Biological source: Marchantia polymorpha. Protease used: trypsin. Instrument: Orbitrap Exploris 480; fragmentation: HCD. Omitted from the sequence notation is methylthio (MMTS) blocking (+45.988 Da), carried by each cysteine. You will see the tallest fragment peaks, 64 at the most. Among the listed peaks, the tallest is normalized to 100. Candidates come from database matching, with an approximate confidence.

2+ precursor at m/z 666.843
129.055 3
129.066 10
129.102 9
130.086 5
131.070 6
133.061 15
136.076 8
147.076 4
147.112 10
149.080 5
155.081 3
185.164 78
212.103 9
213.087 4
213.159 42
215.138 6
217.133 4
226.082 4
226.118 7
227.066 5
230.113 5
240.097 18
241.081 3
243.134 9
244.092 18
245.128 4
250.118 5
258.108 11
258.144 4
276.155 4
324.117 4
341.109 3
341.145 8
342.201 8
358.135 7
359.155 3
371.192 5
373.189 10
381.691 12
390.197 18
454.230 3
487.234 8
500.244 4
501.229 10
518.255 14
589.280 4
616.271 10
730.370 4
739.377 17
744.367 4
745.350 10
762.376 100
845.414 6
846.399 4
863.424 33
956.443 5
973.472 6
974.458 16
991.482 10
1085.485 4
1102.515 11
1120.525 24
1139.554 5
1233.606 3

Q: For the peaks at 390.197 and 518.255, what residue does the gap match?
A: The separation is 128.058, consistent with glutamine (Q) at residue mass 128.059.

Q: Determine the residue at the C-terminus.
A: Lysine, symbol K.

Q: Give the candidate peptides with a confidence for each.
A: VLEQTPFQNEK (prob. 99%)

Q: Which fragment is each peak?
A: 147.112 (y1), 276.155 (y2), 390.197 (y3), 518.255 (y4), 762.376 (y6), 381.691 (y6++), 863.424 (y7), 991.482 (y8), 1120.525 (y9), 1233.606 (y10), 213.159 (b2), 342.201 (b3), 129.102 (y1-H2O), 130.086 (y1-NH3), 258.144 (y2-H2O), 500.244 (y4-H2O), 501.229 (y4-NH3), 744.367 (y6-H2O), 745.350 (y6-NH3), 845.414 (y7-H2O), 846.399 (y7-NH3), 973.472 (y8-H2O), 974.458 (y8-NH3), 1102.515 (y9-H2O), 185.164 (a2), 212.103 (internal-QT-H2O), 215.138 (internal-LE-CO), 217.133 (internal-PF-CO), 226.082 (internal-NE-H2O), 230.113 (internal-QT), 240.097 (internal-EQ-H2O), 243.134 (internal-LE), 244.092 (internal-NE), 245.128 (internal-PF), 258.108 (internal-EQ), 341.145 (internal-EQT-H2O), 359.155 (internal-EQT), 371.192 (internal-LEQ), 373.189 (internal-PFQ), 616.271 (internal-PFQNE)

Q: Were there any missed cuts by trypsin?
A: None.

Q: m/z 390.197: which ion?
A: m/z 390.197: y3, the last 3 residues (NEK), charge 1+.